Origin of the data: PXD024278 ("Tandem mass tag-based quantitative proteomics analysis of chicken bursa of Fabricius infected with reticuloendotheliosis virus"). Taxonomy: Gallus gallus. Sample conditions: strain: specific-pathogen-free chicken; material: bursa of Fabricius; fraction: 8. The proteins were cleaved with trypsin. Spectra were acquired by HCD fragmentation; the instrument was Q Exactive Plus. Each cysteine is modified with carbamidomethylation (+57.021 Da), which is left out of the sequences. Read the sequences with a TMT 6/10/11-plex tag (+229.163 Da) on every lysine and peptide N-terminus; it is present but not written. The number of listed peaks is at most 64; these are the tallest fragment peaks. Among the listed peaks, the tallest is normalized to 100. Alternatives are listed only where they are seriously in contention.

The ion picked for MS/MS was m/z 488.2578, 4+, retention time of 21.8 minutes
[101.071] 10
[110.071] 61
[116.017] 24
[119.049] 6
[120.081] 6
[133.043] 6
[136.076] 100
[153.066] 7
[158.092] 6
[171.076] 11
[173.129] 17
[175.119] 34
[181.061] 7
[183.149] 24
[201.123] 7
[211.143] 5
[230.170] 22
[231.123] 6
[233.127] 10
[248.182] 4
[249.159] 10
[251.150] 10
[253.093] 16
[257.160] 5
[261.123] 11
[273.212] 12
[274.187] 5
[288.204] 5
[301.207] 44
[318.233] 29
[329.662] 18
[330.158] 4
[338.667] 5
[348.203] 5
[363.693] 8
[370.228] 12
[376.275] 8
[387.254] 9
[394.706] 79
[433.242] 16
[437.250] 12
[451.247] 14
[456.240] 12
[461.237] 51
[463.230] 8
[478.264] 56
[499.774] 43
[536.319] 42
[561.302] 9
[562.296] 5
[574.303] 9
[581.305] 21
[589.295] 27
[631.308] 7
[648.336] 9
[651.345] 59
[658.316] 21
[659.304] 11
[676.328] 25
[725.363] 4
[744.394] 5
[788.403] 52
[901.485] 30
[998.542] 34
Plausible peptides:
- ACQSIYPLHDVYVR (99%)
Modifications: only the fixed ones; Formula: C85[13C]4H137N22[15N]O24S; Calculated monoisotopic mass: 1949.0032 Da; Bonds covered: 13 of 13; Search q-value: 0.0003; Protein: Small ribosomal subunit protein eS1 (RPS3A, A0A8V0XXX0); Protein's organism: Gallus gallus; Measured neutral mass: 1949.002 Da
Assignments: y1 at 175.12, y2 at 274.19, y3 at 437.25, y4 at 536.32, y5 at 651.35, y6 at 788.40, y6^2 at 394.71, y7 at 901.49, y7^2 at 451.25, y8 at 998.54, y8^2 at 499.77, y9^2 at 581.31, b1 at 301.21, b2 at 461.24, b3 at 589.30, b4 at 676.33, y1-NH3 at 158.09, y2-NH3 at 257.16, b4-H2O at 658.32, b4-NH3 at 659.30, a1 at 273.21, a2 at 433.24, a3 at 561.30, a4 at 648.34, internal SI-CO at 173.13, internal PL-CO at 183.15, internal SI at 201.12, internal PL at 211.14, internal YP-CO at 233.13, internal LH at 251.15, internal HD at 253.09, internal YP at 261.12, internal PLH at 348.20, internal PLHD at 463.23, internal PLHDV at 562.30, internal PLHDVY at 725.36, immonium Q at 101.07, immonium H at 110.07, immonium C(cam) at 133.04, immonium Y at 136.08, intact tag at 230.17